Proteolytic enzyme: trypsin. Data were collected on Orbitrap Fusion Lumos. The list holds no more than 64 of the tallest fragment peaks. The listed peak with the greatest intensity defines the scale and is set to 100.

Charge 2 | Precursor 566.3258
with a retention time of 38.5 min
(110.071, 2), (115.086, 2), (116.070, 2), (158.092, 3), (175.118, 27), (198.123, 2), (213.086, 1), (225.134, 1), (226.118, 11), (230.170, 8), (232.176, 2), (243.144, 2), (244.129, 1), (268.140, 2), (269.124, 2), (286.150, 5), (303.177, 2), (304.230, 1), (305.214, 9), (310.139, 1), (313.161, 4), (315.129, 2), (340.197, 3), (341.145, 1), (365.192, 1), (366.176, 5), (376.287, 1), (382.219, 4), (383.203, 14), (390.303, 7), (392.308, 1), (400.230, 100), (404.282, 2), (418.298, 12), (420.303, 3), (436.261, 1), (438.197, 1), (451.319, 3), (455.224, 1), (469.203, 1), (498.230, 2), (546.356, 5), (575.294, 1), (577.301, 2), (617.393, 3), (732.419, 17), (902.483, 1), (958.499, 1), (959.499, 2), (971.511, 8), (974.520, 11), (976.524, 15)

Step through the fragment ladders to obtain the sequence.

The uncharged mass of the precursor at m/z 566.3258 (2+) is 1130.637 Da.

y-ion ladder, read starting at the C-terminus, from H2O plus a proton (19.018):
y1 175.118: +156.100 = R
y2 303.177: +128.059 = Q
y3 400.230: +97.053 = P
Subtracting the last y ion from MH+: 731.41 = a gap, not read here

b series read N-terminus first; origin at a proton (1.007):
b1 418.298: +417.291 = L/I with the terminal +304.21
b2 546.356: +128.058 = Q
b3 617.393: +71.037 = A
b4 732.419: +115.026 = D
Delta (MH+ - H2O - last b): 381.21 = a gap, not read here

The spectrum is assigned to [TMTpro]-LQADPQR, calculated mass 1130.637 Da. The mass differences alone cannot distinguish L from I.

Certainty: 99%
Annotated peaks: y3 400.23, y1 175.12, b4 732.42, y3-NH3 383.20, b1 418.30, internal PQ 226.12, intact tag 305.21, a1 390.30, b2 546.36, y2-NH3 286.15, y3-H2O 382.22, b3 617.39, y1-NH3 158.09, internal PQ-CO 198.12, internal QAD 315.13, y4-NH3 498.23, y2 303.18, internal DP 213.09, internal DPQ 341.15